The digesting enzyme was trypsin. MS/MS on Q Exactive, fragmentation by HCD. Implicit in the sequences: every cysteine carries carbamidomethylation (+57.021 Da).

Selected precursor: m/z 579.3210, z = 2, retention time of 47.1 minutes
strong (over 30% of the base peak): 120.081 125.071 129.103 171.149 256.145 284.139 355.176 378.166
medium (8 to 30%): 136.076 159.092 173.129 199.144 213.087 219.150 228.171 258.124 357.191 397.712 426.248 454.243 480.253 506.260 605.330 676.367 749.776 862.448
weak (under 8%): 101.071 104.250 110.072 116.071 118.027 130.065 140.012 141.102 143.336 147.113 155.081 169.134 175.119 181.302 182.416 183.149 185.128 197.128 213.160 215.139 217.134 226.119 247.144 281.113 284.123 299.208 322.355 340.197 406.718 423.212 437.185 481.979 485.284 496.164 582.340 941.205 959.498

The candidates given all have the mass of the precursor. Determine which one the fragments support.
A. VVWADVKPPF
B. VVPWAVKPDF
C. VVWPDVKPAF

Best fit: B

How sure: high
Annotation: 120.081 (imm F), 159.092 (imm W), 171.149 (a2), 199.144 (b2), 281.113 (y2), 299.208 (internal AVK), 355.176 (internal PWA), 357.191 (internal WAV), 378.166 (y3), 423.212 (y7-NH3^2), 454.243 (internal VPWA), 480.253 (y8^2), 485.284 (internal WAVK), 506.260 (y4), 582.340 (internal PWAVK), 605.330 (y5), 676.367 (y6), 862.448 (y7), 959.498 (y8)